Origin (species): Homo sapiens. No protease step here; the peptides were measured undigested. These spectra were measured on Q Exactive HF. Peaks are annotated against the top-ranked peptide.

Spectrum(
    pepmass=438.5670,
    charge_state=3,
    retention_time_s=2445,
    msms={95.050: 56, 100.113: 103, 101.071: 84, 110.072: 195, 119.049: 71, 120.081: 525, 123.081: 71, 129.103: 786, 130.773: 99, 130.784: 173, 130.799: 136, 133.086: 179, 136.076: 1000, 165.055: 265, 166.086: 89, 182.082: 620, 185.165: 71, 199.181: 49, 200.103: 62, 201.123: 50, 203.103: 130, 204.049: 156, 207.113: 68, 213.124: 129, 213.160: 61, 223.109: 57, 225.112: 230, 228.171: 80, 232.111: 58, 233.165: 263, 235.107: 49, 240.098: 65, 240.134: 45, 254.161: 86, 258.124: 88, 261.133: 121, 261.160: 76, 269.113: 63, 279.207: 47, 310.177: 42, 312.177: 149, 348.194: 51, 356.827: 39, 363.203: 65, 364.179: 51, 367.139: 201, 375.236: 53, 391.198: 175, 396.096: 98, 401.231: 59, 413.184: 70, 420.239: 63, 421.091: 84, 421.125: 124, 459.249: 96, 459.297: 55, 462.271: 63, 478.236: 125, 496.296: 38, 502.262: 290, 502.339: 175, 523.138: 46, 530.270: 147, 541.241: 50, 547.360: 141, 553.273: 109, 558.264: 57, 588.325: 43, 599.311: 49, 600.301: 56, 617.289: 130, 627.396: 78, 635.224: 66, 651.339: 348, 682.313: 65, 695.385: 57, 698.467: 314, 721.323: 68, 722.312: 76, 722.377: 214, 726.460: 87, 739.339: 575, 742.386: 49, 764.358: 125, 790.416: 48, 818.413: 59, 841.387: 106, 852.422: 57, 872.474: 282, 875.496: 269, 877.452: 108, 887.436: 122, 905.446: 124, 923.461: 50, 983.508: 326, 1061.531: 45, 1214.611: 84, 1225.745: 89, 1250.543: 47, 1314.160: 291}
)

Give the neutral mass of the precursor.
In daltons, 1312.679, from (m/z − 1.00728) × 3.

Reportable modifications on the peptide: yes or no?
No, none.

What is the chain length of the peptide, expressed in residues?
Peptide length = 11 residues.

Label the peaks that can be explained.
immonium Q (101.071), immonium Y (136.076), y(1) (182.082), b(2) (228.171), y(2) (269.113), int YAL (348.194), int KYA (363.203), b(4) (462.271), y(4) (553.273), y(5) (682.313), y(6)-H2O (721.323), y(6)-NH3 (722.312), y(6) (739.339), y(7) (852.422), y(8)-H2O (905.446), y(8) (923.461), y(10) (1214.611)

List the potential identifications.
VKYALGERQSY
ID confidence: 99%

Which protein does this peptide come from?
Leukotriene A-4 hydrolase (LTA4H, P09960), residues 72 to 82.

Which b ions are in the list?
b2 and b4.

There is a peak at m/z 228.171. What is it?
The peak at m/z 228.171 is b(2): the first 2 residues (VK), charge 1+.